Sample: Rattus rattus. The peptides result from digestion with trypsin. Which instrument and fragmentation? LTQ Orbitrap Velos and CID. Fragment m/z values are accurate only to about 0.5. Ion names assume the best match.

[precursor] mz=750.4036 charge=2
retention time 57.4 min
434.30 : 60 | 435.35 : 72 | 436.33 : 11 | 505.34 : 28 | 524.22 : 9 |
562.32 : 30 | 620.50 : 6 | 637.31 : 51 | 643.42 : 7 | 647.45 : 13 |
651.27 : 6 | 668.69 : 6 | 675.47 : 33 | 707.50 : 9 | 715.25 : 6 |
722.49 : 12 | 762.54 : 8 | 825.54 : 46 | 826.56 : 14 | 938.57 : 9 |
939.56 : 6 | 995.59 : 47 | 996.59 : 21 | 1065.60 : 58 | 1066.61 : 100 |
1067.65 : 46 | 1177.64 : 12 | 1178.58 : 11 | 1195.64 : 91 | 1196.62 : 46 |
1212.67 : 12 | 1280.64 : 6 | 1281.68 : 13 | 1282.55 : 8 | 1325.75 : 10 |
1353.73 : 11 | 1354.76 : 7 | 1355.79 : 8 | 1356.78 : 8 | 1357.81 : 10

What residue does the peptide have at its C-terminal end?
Arginine (R)

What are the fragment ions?
435.35: y3, 651.27: y5, 825.54: y7, 938.57: y8, 995.59: y9, 1066.61: y10, 434.30: b1, 505.34: b2, 562.32: b3, 675.47: b4, 762.54: b5, 1065.60: b8, 1212.67: b9, 1325.75: b10, 647.45: a4, 436.33: y3+i, 826.56: y7+i, 939.56: y8+i, 996.59: y9+i, 1067.65: y10+i

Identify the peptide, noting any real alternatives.
  (itraq8)-EAGISSTDFIR - 99%

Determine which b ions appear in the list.
b1, b2, b3, b4, b5, b8, b9 and b10.

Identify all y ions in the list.
y3, y5, y7, y8, y9 and y10.

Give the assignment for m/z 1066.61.
At m/z 1066.61: y10, corresponding to the last 10 residues (AGISSTDFIR), charge 1+.